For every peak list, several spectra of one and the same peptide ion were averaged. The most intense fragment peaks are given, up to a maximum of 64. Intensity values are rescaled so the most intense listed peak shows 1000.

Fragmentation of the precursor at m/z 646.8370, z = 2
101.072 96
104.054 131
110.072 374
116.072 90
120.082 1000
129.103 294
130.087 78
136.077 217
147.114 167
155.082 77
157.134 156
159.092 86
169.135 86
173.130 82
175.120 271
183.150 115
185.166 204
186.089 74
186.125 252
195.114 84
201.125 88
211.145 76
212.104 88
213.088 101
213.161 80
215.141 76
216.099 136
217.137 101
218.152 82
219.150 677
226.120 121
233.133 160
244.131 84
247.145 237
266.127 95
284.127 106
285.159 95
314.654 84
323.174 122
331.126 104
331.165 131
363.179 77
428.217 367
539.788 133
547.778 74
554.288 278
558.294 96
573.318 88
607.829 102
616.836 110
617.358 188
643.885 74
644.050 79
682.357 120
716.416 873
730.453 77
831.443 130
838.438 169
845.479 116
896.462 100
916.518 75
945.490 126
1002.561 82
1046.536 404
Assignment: FVTNDPMTLVR
Conf.: confident, 99%
Mods: none; Intensity explained: 37%; Cleavages seen: 5 of 10; From protein: HTH-type transcriptional activator AaeR (aaeR, P67662); Organism: Escherichia coli
Interpreted peaks: imm(F) 120.082 | y6 716.416 | a2 219.150 | y9 1046.536 | y1 175.120 | b2 247.145 | imm(M) 104.054 | y7 831.443 | y8 945.490 | int. TND 331.126

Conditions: Sample from Escherichia coli. Method used for fragmentation: HCD.